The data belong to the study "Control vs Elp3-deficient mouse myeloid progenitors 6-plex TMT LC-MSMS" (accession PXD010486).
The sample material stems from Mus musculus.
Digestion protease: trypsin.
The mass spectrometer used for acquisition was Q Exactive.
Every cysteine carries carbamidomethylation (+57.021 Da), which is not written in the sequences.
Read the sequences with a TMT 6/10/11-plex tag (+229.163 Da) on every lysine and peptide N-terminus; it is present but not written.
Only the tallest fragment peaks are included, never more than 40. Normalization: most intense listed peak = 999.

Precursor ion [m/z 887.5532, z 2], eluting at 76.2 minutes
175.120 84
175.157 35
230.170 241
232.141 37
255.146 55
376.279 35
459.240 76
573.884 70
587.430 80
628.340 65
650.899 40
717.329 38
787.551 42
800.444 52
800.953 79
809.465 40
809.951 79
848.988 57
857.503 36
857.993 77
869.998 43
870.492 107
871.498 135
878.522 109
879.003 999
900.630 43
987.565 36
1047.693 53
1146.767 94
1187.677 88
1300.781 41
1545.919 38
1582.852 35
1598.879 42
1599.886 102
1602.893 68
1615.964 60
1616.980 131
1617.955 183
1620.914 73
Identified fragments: 175.120 y1 | 230.170 whole tag | 255.146 y2-NH3 | 573.884 b6++ | 587.430 b1 | 628.340 y6 | 787.551 b3 | 900.630 b4 | 987.565 y9 | 1047.693 b5 | 1146.767 b6 | 1187.677 y11
Possible sequences:
#1 KSILFVPTSAPR, secure
Modifications: only the fixed ones
Mass error: +0.0 ppm
Backbone bonds with an ion: 6 of 11
Protein's organism: Mus musculus
Cleavage: one end was not made by the enzyme
Residues whose order the peaks leave open: S2-I3, P7-P11